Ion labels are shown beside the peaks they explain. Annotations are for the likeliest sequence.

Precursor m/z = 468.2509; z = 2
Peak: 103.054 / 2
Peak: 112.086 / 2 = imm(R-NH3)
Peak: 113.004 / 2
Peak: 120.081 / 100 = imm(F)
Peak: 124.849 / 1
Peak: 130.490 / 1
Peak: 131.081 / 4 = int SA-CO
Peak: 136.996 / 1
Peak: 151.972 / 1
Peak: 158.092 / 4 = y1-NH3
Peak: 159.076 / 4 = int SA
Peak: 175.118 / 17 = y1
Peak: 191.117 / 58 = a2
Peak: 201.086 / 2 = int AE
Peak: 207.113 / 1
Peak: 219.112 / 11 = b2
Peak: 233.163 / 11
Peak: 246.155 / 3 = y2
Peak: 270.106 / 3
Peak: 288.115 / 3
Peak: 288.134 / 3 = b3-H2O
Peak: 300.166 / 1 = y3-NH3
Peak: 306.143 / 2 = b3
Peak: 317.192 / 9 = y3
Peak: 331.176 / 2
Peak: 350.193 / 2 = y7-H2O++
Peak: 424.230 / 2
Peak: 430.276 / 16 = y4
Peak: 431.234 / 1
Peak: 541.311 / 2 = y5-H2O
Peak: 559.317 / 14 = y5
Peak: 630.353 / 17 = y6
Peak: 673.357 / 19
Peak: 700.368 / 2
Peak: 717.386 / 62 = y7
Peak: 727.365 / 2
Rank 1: AFSAELAAR 99%
Chemical formula: C41H66N12O13
Mass error: +0.0 ppm
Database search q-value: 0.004
Order not fixed by the main ion series: A1-F2

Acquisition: Species sampled: Saccharomycopsis capsularis. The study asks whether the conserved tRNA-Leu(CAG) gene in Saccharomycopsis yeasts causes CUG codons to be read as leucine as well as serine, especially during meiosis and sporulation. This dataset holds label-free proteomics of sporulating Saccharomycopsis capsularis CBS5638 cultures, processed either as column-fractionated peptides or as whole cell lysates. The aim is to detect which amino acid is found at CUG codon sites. Recorded for this sample: strain: CBS5638; material: cells; treatment: sporulation; time: 24 days; medium: YM agar. Enzymatic digestion was performed using trypsin. Spectra were acquired on Q Exactive. Charge deconvolution was applied to those fragments whose charge was readable.